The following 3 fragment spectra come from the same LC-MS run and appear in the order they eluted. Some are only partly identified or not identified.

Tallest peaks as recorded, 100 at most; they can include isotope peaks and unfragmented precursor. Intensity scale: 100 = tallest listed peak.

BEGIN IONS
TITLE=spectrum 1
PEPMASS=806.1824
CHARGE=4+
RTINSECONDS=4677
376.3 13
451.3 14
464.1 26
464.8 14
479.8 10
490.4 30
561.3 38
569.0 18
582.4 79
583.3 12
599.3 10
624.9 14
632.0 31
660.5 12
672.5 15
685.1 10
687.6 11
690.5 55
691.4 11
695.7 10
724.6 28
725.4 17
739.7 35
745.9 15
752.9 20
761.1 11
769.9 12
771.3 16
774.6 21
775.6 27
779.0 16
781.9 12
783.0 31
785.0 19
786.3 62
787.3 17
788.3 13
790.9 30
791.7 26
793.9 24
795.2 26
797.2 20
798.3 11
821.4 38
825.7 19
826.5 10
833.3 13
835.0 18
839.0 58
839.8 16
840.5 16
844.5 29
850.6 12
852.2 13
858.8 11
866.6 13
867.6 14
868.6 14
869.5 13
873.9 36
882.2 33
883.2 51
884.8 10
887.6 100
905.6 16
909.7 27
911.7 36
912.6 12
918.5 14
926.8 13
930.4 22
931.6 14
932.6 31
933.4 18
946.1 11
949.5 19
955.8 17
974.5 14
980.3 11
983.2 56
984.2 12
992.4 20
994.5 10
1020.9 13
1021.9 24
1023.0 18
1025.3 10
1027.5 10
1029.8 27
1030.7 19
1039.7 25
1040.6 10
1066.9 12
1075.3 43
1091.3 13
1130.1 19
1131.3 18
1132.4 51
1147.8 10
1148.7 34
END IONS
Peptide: [TMT6plex]-K[TMT6plex]WQFDVWSNDVTLANHMEAGGK[TMT6plex] isolated at M+1 - 95%
Ions assigned:
376.3 → y1
490.4 → y3
561.3 → y4
690.5 → y5
821.4 → y6
786.3 → y13++
980.3 → y16++
1029.8 → y17++
582.4 → b5++
632.0 → b6++
825.7 → b9++
883.2 → b10++
932.6 → b11++
983.2 → b12++
1039.7 → b13++
1075.3 → b14++
1132.4 → b15++
691.4 → y5 isotope

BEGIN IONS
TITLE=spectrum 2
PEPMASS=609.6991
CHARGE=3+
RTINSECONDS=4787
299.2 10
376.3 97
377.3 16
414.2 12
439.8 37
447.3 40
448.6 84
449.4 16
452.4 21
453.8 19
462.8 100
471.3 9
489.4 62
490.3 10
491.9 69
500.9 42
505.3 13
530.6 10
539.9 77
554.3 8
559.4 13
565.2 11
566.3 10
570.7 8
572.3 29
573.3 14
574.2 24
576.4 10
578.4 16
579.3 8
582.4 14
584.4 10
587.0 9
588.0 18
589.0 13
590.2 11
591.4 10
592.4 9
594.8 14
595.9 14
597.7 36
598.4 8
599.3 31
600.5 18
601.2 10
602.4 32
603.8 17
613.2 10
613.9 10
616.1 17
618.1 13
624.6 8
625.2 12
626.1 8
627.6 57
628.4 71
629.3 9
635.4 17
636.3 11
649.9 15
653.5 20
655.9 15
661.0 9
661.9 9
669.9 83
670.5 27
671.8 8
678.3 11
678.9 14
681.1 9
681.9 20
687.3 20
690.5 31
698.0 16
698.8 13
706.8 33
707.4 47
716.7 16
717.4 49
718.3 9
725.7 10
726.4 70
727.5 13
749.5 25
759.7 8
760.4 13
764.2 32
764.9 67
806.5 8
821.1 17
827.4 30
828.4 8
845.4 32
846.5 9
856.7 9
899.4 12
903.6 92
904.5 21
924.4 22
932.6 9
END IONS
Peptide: unassigned

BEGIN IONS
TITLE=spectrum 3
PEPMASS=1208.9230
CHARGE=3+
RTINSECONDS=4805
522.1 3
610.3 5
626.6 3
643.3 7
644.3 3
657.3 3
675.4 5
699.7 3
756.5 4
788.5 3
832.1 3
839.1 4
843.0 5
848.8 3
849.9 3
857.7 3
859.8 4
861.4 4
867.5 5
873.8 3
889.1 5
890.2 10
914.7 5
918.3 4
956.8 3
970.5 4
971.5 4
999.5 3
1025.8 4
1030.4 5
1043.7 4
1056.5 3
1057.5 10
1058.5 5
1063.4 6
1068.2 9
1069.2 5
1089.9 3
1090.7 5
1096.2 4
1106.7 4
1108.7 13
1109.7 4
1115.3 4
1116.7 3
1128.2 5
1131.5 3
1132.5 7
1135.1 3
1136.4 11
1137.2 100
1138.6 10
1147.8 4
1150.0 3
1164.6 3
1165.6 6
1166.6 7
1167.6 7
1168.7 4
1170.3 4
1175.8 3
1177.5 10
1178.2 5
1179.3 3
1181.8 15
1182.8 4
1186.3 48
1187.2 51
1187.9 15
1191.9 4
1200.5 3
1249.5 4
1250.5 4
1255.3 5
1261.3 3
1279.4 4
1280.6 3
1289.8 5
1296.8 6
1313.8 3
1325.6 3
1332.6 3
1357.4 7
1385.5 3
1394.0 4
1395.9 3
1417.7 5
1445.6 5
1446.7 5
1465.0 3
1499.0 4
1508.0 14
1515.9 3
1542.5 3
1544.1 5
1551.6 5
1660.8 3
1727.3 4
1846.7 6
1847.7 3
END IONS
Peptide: [TMT6plex]-K[TMT6plex]ADM[Oxidation]ANEDLLSDGTNENESGFWDSFK[TMT6plex] isolated at M+1 - 25% / [TMT6plex]-K[TMT6plex]ADM[Oxidation]AN[Deamidated]EDLLSDGTNENESGFWDSFK[TMT6plex] - 25% / [TMT6plex]-K[TMT6plex]ADM[Oxidation]ANEDLLSDGTN[Deamidated]ENESGFWDSFK[TMT6plex] - 15% / [TMT6plex]-K[TMT6plex]ADM[Oxidation]ANEDLLSDGTNEN[Deamidated]ESGFWDSFK[TMT6plex] - 10%
Ions assigned, taking the likeliest candidate:
610.3 → y3
1508.0 → b23++
756.5 → b3-NH3

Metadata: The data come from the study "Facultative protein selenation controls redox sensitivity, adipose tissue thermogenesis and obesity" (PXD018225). The material is from Mus musculus. Cleavage enzyme: trypsin. MS2 spectra: CID, acquired on LTQ Orbitrap Velos. Low-resolution MS/MS; allow 0.5 m/z on fragment masses.